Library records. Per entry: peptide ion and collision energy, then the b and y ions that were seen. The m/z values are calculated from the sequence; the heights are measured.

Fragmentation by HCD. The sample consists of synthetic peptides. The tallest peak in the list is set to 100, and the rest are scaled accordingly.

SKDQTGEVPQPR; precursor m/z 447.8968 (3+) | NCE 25
216.13 | 2% b2
249.15 | 42% y4²⁺
272.17 | 8% y2
298.68 | 3% y5²⁺
373.67 | 6% b7²⁺
400.23 | 4% y3
423.20 | 2% b8²⁺
459.22 | 2% b4
497.28 | 100% y4
560.27 | 2% b5
596.35 | 5% y5
617.29 | 2% b6
725.39 | 2% y6
746.33 | 39% b7
782.42 | 1% y7
845.40 | 9% b8

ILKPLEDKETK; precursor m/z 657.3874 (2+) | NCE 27
147.11 | 2% y1
227.18 | 10% b2
248.16 | 9% y2
355.27 | 4% b3
377.20 | 1% y3
480.26 | 5% y8²⁺
505.30 | 5% y4
544.30 | 53% y9²⁺
600.85 | 8% y10²⁺
620.33 | 3% y5
749.37 | 2% y6
809.48 | 2% b7
862.45 | 2% y7
959.50 | 100% y8
1066.61 | 4% b9
1087.60 | 11% y9

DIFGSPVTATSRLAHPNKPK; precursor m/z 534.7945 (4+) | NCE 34
147.11 | 76% y1
229.12 | 80% b2
244.17 | 28% y2
292.18 | 8% y5²⁺
372.26 | 4% y3
440.59 | 4% y12³⁺
507.29 | 8% y14³⁺
539.65 | 72% y15³⁺
568.66 | 16% y16³⁺
583.36 | 24% y5
587.66 | 8% y17³⁺
624.86 | 16% y11²⁺
636.69 | 8% y18³⁺
660.38 | 28% y12²⁺
710.90 | 100% y13²⁺
720.42 | 12% y6
760.44 | 32% y14²⁺
808.97 | 44% y15²⁺
852.48 | 12% y16²⁺
880.99 | 28% y17²⁺

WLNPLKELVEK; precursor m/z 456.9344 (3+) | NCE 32
147.11 | 32% y1
276.16 | 33% y2
300.17 | 25% b2
373.23 | 2% y6²⁺
375.22 | 28% y3
478.29 | 15% y8²⁺
488.31 | 23% y4
497.79 | 2% b8²⁺
535.32 | 100% y9²⁺
591.86 | 6% y10²⁺
617.35 | 34% y5
745.45 | 5% y6
858.53 | 3% y7
881.49 | 2% b7
955.58 | 5% y8

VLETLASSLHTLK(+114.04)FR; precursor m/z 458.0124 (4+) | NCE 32
175.12 | 10% y1
213.16 | 48% b2
322.19 | 14% y2
342.20 | 16% b3
425.24 | 22% y10³⁺
443.25 | 33% b4
458.26 | 67% y6²⁺
514.80 | 15% y7²⁺
552.31 | 2% b14³⁺
556.33 | 9% b5
558.32 | 30% y8²⁺
564.33 | 27% y3
601.84 | 92% y9²⁺
637.35 | 70% y10²⁺
677.41 | 46% y4
693.90 | 11% y11²⁺
744.42 | 9% y12²⁺
778.46 | 100% y5
808.94 | 3% y13²⁺
915.52 | 49% y6
1028.60 | 6% y7
1115.63 | 4% y8
1202.66 | 2% y9